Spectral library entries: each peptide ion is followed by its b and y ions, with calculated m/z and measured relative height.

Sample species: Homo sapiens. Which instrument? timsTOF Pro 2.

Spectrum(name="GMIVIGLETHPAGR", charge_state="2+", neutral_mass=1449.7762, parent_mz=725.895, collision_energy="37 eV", mz_array=[302.153, 401.222, 514.306, 937.485, 1050.569, 1051.560, 1149.637, 1276.672], intensity_array=[39.4, 41.4, 16.4, 100.0, 40.6, 16.3, 4.1, 8.0], ann=["b(3)+", "b(4)+", "b(5)+", "y(9)+", "y(10)+", "b(10)+", "y(11)+", "b(13)+"])

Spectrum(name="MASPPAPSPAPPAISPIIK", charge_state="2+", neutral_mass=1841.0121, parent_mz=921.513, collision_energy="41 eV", mz_array=[470.334, 484.222, 555.260, 557.366, 670.450, 739.344, 907.434, 935.592, 1103.682, 1172.577, 1190.714, 1285.661, 1287.767, 1455.857], intensity_array=[39.3, 46.4, 66.7, 47.6, 66.7, 38.1, 59.5, 70.2, 83.3, 76.2, 100.0, 56.0, 57.1, 81.0], ann=["y(4)+", "b(5)+", "b(6)+", "y(5)+", "y(6)+", "b(8)+", "b(10)+", "y(9)+", "y(11)+", "b(13)+", "y(12)+", "b(14)+", "y(13)+", "y(15)+"])

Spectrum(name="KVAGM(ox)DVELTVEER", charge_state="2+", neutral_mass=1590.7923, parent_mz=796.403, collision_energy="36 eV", mz_array=[304.162, 433.204, 532.273, 618.292, 633.320, 717.360, 746.404, 875.447, 1089.542, 1236.578, 1293.599, 1364.636], intensity_array=[76.6, 75.0, 84.4, 37.5, 43.8, 21.9, 15.6, 67.2, 100.0, 40.6, 81.2, 32.8], ann=["y(2)+", "y(3)+", "y(4)+", "b(6)+", "y(5)+", "b(7)+", "y(6)+", "y(7)+", "y(9)+", "y(10)+", "y(11)+", "y(12)+"])

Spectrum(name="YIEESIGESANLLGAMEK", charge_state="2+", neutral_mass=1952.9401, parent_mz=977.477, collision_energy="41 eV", mz_array=[277.155, 406.197, 407.196, 478.233, 535.240, 535.254, 622.272, 648.339, 735.356, 761.423, 792.377, 875.466, 921.420, 946.503, 1008.452, 1033.535, 1162.577, 1193.532, 1219.599, 1332.683, 1419.700, 1419.715, 1677.800], intensity_array=[54.9, 47.2, 22.9, 27.1, 45.8, 100.0, 45.8, 49.3, 8.3, 38.2, 34.7, 29.2, 18.8, 20.1, 29.9, 68.1, 30.6, 28.5, 27.1, 61.8, 31.9, 7.6, 31.2], ann=["b(2)+", "b(3)+", "y(3)+", "y(4)+", "b(4)+", "y(5)+", "b(5)+", "y(6)+", "b(6)+", "y(7)+", "b(7)+", "y(8)+", "b(8)+", "y(9)+", "b(9)+", "y(10)+", "y(11)+", "b(11)+", "y(12)+", "y(13)+", "b(13)+", "y(14)+", "y(16)+"])

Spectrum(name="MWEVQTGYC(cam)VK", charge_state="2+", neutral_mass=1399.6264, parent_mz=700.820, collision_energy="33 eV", mz_array=[246.181, 318.127, 406.212, 447.170, 546.238, 569.275, 626.297, 674.297, 727.344, 775.344, 855.403, 954.471, 1083.514, 1254.528, 1269.593], intensity_array=[57.5, 57.5, 20.7, 56.5, 22.3, 11.9, 34.7, 5.7, 76.2, 21.8, 54.9, 39.4, 100.0, 5.2, 20.7], ann=["y(2)+", "b(2)+", "y(3)+", "b(3)+", "b(4)+", "y(4)+", "y(5)+", "b(5)+", "y(6)+", "b(6)+", "y(7)+", "y(8)+", "y(9)+", "b(10)+", "y(10)+"])

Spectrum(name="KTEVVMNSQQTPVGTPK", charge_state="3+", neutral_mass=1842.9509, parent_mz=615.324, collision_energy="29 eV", mz_array=[244.166, 299.682, 345.213, 359.193, 401.710, 402.235, 445.226, 458.261, 478.264, 501.303, 509.255, 521.780, 557.329, 573.285, 578.801, 598.356, 623.808, 644.322, 672.335, 688.370, 693.856, 699.404, 750.380, 800.904, 802.413, 827.462, 858.435, 889.445, 955.521, 1017.503, 1042.553, 1145.562, 1156.596, 1246.610], intensity_array=[64.7, 41.5, 19.5, 29.9, 25.7, 30.3, 12.0, 34.4, 19.1, 18.3, 37.8, 28.2, 44.4, 38.6, 27.0, 92.1, 24.9, 32.0, 24.9, 100.0, 39.8, 80.5, 34.4, 47.3, 43.2, 78.0, 30.3, 17.0, 8.3, 23.2, 15.8, 19.1, 15.4, 11.2], ann=["y(2)+", "y(6)++", "y(3)+", "b(3)+", "b(7)++", "y(4)+", "b(8)++", "b(4)+", "y(9)++", "y(5)+", "b(9)++", "y(10)++", "b(5)+", "b(10)++", "y(11)++", "y(6)+", "b(11)++", "y(12)++", "b(12)++", "b(6)+", "y(13)++", "y(7)+", "b(14)++", "b(15)++", "b(7)+", "y(8)+", "y(16)++", "b(8)+", "y(9)+", "b(9)+", "y(10)+", "b(10)+", "y(11)+", "b(11)+"])

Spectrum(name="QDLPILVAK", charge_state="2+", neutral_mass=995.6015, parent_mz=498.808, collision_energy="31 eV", mz_array=[218.150, 244.093, 317.218, 357.177, 430.302, 543.386, 640.439, 680.398, 753.523, 779.466, 850.503, 868.550], intensity_array=[29.3, 10.3, 18.7, 34.1, 100.0, 23.4, 82.0, 22.7, 15.7, 7.7, 11.4, 26.4], ann=["y(2)+", "b(2)+", "y(3)+", "b(3)+", "y(4)+", "y(5)+", "y(6)+", "b(6)+", "y(7)+", "b(7)+", "b(8)+", "y(8)+"])

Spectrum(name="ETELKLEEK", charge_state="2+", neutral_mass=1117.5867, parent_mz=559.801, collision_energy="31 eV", mz_array=[231.098, 276.155, 360.140, 405.198, 473.224, 518.282, 601.319, 646.377, 714.403, 759.461, 843.446, 888.504, 972.488, 989.551], intensity_array=[14.2, 50.3, 25.3, 14.9, 16.6, 72.6, 21.9, 100.0, 24.7, 77.6, 27.6, 71.5, 16.6, 18.3], ann=["b(2)+", "y(2)+", "b(3)+", "y(3)+", "b(4)+", "y(4)+", "b(5)+", "y(5)+", "b(6)+", "y(6)+", "b(7)+", "y(7)+", "b(8)+", "y(8)+"])

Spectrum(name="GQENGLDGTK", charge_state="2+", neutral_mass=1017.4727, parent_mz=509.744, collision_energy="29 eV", mz_array=[248.160, 305.182, 315.130, 420.209, 533.293, 590.314, 599.278, 704.357, 714.305, 771.327, 833.400, 872.374], intensity_array=[49.4, 53.7, 37.0, 67.3, 43.2, 67.9, 34.0, 100.0, 53.7, 28.4, 90.1, 31.5], ann=["y(2)+", "y(3)+", "b(3)+", "y(4)+", "y(5)+", "y(6)+", "b(6)+", "y(7)+", "b(7)+", "b(8)+", "y(8)+", "b(9)+"])

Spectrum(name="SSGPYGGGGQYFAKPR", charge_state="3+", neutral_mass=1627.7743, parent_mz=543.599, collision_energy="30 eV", mz_array=[236.156, 272.172, 309.690, 329.146, 391.221, 400.267, 455.251, 471.304, 483.761, 492.209, 512.272, 540.783, 549.230, 569.294, 606.252, 618.372, 650.825, 699.352, 720.295, 727.862, 771.378, 781.436, 848.353, 909.494, 966.516, 1011.417, 1023.537, 1080.558, 1137.580, 1300.643], intensity_array=[6.7, 9.8, 7.3, 2.8, 9.8, 34.1, 0.8, 42.5, 8.9, 8.4, 25.3, 49.7, 2.4, 100.0, 1.9, 47.6, 51.1, 58.8, 4.2, 30.6, 4.3, 11.4, 2.7, 5.2, 9.9, 0.8, 4.0, 2.1, 10.3, 5.8], ann=["y(4)++", "y(2)+", "y(5)++", "b(4)+", "y(6)++", "y(3)+", "y(7)++", "y(4)+", "y(8)++", "b(5)+", "y(9)++", "y(10)++", "b(6)+", "y(11)++", "b(7)+", "y(5)+", "y(12)++", "y(13)++", "b(9)+", "y(14)++", "y(15)++", "y(6)+", "b(10)+", "y(7)+", "y(8)+", "b(11)+", "y(9)+", "y(10)+", "y(11)+", "y(12)+"])

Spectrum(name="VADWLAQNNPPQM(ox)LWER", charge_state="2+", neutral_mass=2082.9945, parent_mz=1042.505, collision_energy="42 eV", mz_array=[286.140, 304.162, 472.219, 490.241, 585.303, 603.325, 656.340, 750.360, 784.399, 898.442, 975.472, 1012.485, 1072.524, 1109.537, 1186.567, 1300.610, 1334.649, 1428.669], intensity_array=[66.4, 19.8, 44.6, 54.4, 73.3, 44.6, 48.5, 33.7, 49.5, 52.5, 57.4, 100.0, 68.3, 68.3, 23.8, 57.4, 48.5, 11.9], ann=["b(3)+", "y(2)+", "b(4)+", "y(3)+", "b(5)+", "y(4)+", "b(6)+", "y(5)+", "b(7)+", "b(8)+", "y(7)+", "b(9)+", "y(8)+", "b(10)+", "y(9)+", "y(10)+", "b(12)+", "y(11)+"])

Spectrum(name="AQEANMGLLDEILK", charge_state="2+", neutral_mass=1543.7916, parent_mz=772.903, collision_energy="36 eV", mz_array=[200.103, 260.197, 329.146, 373.281, 400.183, 502.324, 514.226, 617.350, 645.266, 702.288, 730.435, 815.372, 843.519, 900.540, 928.456, 1031.581, 1043.483, 1145.623, 1172.525, 1216.661, 1285.609, 1345.703, 1398.693], intensity_array=[18.1, 24.0, 47.8, 14.8, 36.2, 22.3, 27.3, 24.3, 37.7, 7.1, 100.0, 7.1, 36.2, 51.3, 10.4, 13.4, 16.6, 34.4, 12.8, 35.9, 9.2, 16.9, 11.9], ann=["b(2)+", "y(2)+", "b(3)+", "y(3)+", "b(4)+", "y(4)+", "b(5)+", "y(5)+", "b(6)+", "b(7)+", "y(6)+", "b(8)+", "y(7)+", "y(8)+", "b(9)+", "y(9)+", "b(10)+", "y(10)+", "b(11)+", "y(11)+", "b(12)+", "y(12)+", "b(13)+"])